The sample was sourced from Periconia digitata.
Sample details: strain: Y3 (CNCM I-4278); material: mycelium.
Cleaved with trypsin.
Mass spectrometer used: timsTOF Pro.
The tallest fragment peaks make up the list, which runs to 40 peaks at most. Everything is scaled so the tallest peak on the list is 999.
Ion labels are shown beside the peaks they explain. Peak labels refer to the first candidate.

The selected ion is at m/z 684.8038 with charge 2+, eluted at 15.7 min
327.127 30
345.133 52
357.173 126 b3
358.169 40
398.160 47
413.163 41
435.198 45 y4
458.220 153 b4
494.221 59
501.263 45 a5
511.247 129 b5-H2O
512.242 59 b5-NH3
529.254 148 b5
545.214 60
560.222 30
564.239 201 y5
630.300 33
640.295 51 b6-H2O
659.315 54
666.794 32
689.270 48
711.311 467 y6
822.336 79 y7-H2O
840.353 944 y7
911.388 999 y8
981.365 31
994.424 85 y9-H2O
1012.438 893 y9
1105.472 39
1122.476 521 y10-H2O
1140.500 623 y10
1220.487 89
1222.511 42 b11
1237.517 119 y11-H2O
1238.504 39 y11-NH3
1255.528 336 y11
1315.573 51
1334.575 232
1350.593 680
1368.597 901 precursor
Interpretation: IDQTAEFEC(cam)GAK [confident, 99%]
Modifications: carbamidomethylation on C9; Share of listed intensity explained: 81%; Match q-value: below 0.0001; From protein: ATP citrate synthase (PDIGIT_LOCUS505, A0A9W4XGA8); Protein's organism: Periconia digitata; Precursor neutral mass: 1367.593 Da; Residues the ladder does not order: C9-A11